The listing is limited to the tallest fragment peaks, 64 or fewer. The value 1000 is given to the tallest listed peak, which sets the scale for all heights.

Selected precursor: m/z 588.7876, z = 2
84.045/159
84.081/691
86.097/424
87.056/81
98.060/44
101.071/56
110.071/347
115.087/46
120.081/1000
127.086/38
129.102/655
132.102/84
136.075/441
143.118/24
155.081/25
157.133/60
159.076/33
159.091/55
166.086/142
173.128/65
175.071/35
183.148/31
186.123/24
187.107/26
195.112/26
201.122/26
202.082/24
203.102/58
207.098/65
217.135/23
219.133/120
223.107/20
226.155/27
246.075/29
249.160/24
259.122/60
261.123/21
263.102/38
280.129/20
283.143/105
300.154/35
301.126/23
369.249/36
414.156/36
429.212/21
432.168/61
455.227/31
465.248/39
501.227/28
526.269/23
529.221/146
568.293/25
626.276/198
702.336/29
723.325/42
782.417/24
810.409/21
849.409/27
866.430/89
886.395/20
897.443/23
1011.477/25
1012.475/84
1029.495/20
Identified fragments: 120.081 is imm F; 136.075 is imm Y; 86.097 is imm L/I; 84.045 is imm E-H2O; 166.086 is y1; 283.143 is a2; 866.430 is y7; 1012.475 is y8-NH3; 87.056 is imm N; 263.102 is y2-NH3; 849.409 is y7-NH3; 568.293 is b4; 1011.477 is b8; 782.417 is a6; 897.443 is b7; 810.409 is b6; 280.129 is y2; 1029.495 is y8
Assignment: FYTRELSNF
Reliability: 99%
Elemental formula: C55H77N13O16
Bonds covered: 6 of 8
Protein match: Isoleucine--tRNA ligase, mitochondrial (IARS2, Q9NSE4)
Protein's organism: Homo sapiens
Measured neutral mass: 1175.561 Da

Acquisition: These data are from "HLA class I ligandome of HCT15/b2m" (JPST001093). The specimen is from Homo sapiens. Measurement was carried out with no protease digestion. Note that the instrument was Q Exactive.